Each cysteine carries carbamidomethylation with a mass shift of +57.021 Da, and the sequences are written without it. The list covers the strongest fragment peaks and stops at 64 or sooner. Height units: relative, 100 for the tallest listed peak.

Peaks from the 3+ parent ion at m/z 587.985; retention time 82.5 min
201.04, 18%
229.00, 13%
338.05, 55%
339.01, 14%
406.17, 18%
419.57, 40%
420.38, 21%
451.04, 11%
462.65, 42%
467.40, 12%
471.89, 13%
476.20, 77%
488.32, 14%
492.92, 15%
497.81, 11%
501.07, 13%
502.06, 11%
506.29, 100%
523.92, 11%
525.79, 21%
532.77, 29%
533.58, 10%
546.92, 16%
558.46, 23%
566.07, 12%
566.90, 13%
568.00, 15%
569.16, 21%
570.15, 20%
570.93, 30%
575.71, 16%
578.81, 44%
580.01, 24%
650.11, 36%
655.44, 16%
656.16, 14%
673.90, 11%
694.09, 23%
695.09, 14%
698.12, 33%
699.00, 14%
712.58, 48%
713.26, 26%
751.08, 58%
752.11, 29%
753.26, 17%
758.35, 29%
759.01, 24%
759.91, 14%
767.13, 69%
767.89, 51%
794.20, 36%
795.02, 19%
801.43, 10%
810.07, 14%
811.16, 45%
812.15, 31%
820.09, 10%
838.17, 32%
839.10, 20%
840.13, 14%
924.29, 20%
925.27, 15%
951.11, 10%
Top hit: DIENILILSGDQLYR, near certain
Elemental formula: C78H128N20O26
Matched intensity: 55%
Bond coverage: 10 of 14
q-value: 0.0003
Neutral mass: 1760.933 Da
Marked peaks:
  229.00 b2
  338.05 y2
  406.17 b7²⁺
  419.57 y7²⁺
  451.04 y3
  462.65 b8²⁺
  471.89 b4
  476.20 y8²⁺
  506.29 b9²⁺
  532.77 y9²⁺
  568.00 b5-NH3
  656.16 b12²⁺
  694.09 y5
  698.12 b6
  699.00 b6 isotope
  712.58 b13²⁺
  751.08 y6
  752.11 y6 isotope
  767.13 y13²⁺
  794.20 b14²⁺
  811.16 b7
  838.17 y7
  839.10 y7 isotope
  924.29 b8
  925.27 b8 isotope
  951.11 y8

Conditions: Protein cleavage by trypsin. Fragmentation technique: CID. Fragment tolerance: 0.5 m/z.